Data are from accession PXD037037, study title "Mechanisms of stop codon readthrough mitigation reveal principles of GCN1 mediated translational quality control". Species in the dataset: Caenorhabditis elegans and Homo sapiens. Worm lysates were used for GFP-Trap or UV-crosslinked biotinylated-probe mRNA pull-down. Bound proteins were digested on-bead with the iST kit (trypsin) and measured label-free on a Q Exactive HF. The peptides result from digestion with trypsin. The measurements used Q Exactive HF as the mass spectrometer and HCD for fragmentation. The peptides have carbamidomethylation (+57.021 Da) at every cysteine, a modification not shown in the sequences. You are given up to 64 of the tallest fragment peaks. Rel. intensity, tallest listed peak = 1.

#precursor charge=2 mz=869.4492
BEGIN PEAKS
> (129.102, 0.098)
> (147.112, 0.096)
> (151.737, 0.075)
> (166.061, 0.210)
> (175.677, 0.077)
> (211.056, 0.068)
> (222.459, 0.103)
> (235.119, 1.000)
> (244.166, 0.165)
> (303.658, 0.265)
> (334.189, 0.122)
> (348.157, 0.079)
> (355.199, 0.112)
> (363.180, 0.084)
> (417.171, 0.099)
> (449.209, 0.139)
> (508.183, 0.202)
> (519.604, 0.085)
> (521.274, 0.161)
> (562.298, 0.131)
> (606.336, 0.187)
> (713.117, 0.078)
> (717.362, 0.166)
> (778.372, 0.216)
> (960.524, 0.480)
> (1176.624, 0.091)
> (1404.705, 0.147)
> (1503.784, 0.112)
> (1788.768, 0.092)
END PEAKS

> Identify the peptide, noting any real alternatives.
{"PHVDITDPEKPHQPK": "99%"}

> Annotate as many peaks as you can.
- y1-H2O, 129.102
- y1, 147.112
- b2, 235.119
- y2, 244.166
- b3, 334.189
- y3-NH3, 355.199
- internal-PHQ, 363.180
- b4, 449.209
- b5, 562.298
- y5, 606.336
- internal-PEKPHQ, 717.362
- b7, 778.372
- y8, 960.524
- y12, 1404.705
- y13, 1503.784

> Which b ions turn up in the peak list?
b2, b3, b4, b5 and b7.